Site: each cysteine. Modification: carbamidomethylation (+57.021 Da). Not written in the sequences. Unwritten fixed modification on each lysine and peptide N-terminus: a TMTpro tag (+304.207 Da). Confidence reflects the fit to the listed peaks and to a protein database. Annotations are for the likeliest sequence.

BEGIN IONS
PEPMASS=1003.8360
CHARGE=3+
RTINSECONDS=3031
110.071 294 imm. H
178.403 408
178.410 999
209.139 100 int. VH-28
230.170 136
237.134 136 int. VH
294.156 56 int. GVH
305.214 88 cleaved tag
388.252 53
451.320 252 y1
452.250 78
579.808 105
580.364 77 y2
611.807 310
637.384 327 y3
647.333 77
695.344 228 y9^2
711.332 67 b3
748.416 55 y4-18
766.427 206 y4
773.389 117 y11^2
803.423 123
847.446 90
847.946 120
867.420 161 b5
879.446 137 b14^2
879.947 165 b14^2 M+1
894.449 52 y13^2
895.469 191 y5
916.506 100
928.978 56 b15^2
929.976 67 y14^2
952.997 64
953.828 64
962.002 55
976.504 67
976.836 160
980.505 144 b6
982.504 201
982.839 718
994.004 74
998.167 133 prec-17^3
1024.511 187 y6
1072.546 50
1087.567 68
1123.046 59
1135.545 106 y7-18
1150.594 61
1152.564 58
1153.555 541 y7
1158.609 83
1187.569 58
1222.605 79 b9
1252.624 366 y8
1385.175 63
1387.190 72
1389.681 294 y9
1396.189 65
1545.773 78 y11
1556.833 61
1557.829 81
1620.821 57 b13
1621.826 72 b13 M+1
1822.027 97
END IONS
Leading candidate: M[+31.9898]ENGVLGNALEGVHVEEEEGEK (0.90)
Modified residues: dioxidation on M1
Calculated mass: 3008.4894 Da
Matched intensity: 50%
Cleavages seen: 15 of 21
From protein: Nuclear autoantigenic sperm protein (NASP, P49321)
Organism: Homo sapiens
Precursor neutral mass: 3008.486 Da

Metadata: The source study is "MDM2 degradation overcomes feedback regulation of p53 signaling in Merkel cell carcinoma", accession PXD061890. Biological source: Homo sapiens. Enzyme used for proteolysis: trypsin. Instrument: Orbitrap Fusion Lumos; fragmentation: HCD.